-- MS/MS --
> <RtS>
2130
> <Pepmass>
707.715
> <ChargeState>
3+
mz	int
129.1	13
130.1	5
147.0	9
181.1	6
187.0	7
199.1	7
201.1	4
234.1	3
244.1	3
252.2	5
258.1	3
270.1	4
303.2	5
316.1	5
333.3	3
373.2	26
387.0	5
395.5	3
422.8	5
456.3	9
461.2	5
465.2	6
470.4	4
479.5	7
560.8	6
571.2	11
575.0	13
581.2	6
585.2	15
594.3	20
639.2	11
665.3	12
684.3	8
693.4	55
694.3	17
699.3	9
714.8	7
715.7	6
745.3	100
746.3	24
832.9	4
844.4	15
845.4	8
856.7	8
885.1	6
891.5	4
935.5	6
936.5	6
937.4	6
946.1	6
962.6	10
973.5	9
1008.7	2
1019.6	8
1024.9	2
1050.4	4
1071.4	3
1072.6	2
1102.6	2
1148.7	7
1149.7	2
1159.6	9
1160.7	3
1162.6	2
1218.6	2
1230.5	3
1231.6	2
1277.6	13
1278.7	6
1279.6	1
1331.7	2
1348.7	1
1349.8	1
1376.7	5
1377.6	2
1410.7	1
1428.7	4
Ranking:
1) ARGPIVVPTAGEEVPGNSGSVK, probability 0.99
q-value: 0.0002
From protein: Cytosolic carboxypeptidase 1 (Agtpbp1, Q641K1)
Measured neutral mass: 2120.123 Da
Annotated peaks: 147.0 = y1, 333.3 = y3, 745.3 = y8, 844.4 = y9, 422.8 = y9 2+, 973.5 = y10, 1102.6 = y11, 1159.6 = y12, 1230.5 = y13, 1331.7 = y14, 1428.7 = y15, 714.8 = y15 2+, 594.3 = b6, 693.4 = b7, 891.5 = b9, 962.6 = b10, 1019.6 = b11, 1148.7 = b12, 575.0 = b12 2+, 1277.6 = b13, 639.2 = b13 2+, 1376.7 = b14, 129.1 = y1-H2O, 316.1 = y3-NH3, 571.2 = y12-H2O 2+, 373.2 = y8 2+ or y4-NH3, 694.3 = b7 isotope, 746.3 = y8 isotope, 845.4 = y9 isotope, 1149.7 = b12 isotope, 1160.7 = y12 isotope, 1231.6 = y13 isotope, 1278.7 = b13 isotope, 1377.6 = b14 isotope

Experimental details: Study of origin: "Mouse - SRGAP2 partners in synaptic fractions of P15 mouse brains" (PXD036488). The biological material was derived from Mus musculus. The sample: strain: Swiss; material: brain synaptic membrane fraction; time: postnatal day 15; extract: co-immunoprecipitation, on-bead tryptic digest. The proteins underwent trypsin digestion. Acquired on Orbitrap Fusion with HCD. Fragments were measured at unit resolution, so match them within 0.5 m/z.